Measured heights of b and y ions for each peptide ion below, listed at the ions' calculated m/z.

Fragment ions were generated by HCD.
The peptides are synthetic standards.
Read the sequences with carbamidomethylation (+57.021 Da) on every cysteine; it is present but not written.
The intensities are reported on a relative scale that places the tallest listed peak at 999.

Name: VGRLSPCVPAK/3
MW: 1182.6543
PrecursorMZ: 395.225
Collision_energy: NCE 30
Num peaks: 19
147.113 347 y1
157.097 8 b2
158.105 51 y3++
218.150 243 y2
257.161 38 b5++
305.687 166 b6++
313.198 89 b3
315.203 999 y3
336.181 169 y6++
385.703 70 b7++
414.271 194 y4
426.282 31 b4
513.314 477 b5
542.800 415 y10++
574.302 137 y5
671.354 194 y6
758.387 8 y7
770.398 373 b7
869.466 21 b8

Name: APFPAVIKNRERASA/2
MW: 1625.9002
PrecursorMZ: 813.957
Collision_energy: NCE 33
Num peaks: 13
169.097 313 b2
316.166 81 b3
404.225 114 y4
484.255 194 b5
583.324 198 b6
656.378 436 y12++
690.399 105 b12++
696.408 102 b7
729.912 94 y13++
769.434 92 b14++
778.439 999 y14++
1223.690 94 b11
1311.749 136 y12

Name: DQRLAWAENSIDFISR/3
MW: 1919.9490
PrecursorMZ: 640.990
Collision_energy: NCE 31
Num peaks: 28
175.119 93 y1
244.093 48 b2
262.151 132 y2
375.235 132 y3
385.701 50 b6++
400.194 59 b3
421.219 79 b7++
485.741 44 b8++
513.278 62 b4
522.303 421 y4
542.762 9 b9++
584.315 335 b5
586.278 70 b10++
637.330 999 y5
750.414 300 y6
761.388 26 y13++
770.394 304 b6
837.446 257 y7
839.439 35 y14++
841.432 302 b7
903.468 9 y15++
951.489 246 y8
970.474 231 b8
1080.532 95 y9
1084.517 52 b9
1151.569 45 y10
1171.549 54 b10
1399.660 12 b12